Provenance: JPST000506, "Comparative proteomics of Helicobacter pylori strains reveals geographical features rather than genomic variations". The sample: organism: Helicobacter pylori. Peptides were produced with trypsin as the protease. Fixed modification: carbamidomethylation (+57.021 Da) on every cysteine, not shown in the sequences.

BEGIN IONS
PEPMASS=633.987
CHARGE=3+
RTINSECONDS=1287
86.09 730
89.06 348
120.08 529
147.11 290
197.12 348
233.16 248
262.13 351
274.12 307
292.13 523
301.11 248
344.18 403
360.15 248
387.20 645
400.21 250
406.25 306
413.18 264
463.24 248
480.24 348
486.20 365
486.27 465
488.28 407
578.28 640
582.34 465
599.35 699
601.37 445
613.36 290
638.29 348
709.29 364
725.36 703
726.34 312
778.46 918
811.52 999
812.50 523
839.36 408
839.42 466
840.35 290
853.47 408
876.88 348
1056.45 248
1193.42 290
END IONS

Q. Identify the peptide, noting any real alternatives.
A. LCLLVLDSFNFDTQSK - 99%

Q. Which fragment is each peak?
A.
y1	147.11
y4	463.24
y5	578.28
y7	839.36
b2	274.12
b3	387.20
b5	599.35
y3-H2O	344.18
y9-NH3	1056.45
L/I immonium	86.09
F immonium	120.08

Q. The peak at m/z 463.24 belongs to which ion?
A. It is y4 at m/z 463.24: the last 4 residues (TQSK), charge 1+.

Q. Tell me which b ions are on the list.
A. b2, b3 and b5.

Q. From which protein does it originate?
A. Type IV secretion system apparatus protein CagM (cagM, A0AB37UXI4, Helicobacter pylori), residues 306 to 321; number of other genes with the same peptide: 14.

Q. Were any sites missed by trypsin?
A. Missed cleavages: none.